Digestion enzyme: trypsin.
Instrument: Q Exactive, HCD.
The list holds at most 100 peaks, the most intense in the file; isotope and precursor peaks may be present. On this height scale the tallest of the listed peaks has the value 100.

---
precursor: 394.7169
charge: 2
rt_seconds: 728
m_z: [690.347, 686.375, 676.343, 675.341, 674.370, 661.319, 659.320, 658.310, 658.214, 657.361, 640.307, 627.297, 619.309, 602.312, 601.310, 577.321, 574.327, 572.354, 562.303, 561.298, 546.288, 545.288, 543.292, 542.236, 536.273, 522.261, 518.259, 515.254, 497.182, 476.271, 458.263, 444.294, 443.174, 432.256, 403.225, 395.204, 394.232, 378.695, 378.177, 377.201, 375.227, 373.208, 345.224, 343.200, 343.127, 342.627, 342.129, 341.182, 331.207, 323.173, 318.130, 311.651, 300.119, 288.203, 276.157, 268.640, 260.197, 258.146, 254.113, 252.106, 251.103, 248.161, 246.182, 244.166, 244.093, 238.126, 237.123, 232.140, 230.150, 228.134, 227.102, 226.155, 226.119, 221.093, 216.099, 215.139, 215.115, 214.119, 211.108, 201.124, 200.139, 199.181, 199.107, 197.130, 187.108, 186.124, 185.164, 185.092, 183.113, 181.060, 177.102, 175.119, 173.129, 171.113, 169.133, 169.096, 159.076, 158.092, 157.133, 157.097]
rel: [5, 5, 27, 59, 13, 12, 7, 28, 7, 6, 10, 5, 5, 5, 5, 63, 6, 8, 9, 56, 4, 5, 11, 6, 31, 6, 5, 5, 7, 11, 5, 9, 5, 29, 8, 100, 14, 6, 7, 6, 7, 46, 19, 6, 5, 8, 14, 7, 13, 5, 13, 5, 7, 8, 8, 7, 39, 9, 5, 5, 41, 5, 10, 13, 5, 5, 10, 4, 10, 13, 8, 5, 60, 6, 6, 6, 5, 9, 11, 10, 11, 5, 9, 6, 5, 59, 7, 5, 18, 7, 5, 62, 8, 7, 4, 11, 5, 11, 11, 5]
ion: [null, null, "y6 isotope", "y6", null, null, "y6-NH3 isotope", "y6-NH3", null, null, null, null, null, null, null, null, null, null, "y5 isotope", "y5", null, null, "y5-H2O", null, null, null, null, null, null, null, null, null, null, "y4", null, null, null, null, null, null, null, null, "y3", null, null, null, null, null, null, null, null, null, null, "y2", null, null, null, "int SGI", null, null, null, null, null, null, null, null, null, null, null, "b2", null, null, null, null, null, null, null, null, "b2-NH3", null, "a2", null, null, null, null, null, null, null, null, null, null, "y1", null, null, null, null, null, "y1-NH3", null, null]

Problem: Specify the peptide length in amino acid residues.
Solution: Residues: 7.

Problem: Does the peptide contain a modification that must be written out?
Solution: No, none to report.

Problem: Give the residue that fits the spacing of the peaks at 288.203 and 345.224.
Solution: The step is 57.021; glycine (G) has residue mass 57.021 and matches it.

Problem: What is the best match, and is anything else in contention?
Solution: LNESGIR
Assignment confidence: secure
Alternative assignments: none

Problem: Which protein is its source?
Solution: proline--tRNA ligase (LOC104226125, A0A1U7WCD8, Nicotiana sylvestris), residues 348 to 354; it is shared, with other genes numbering 5.

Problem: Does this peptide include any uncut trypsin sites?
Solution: It has none.

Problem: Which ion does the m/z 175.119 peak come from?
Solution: m/z 175.119 = y1; the last residue (R), charge 1+.

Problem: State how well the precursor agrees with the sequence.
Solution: The calculated value is m/z 394.7167, and the resulting error is +0.5 ppm.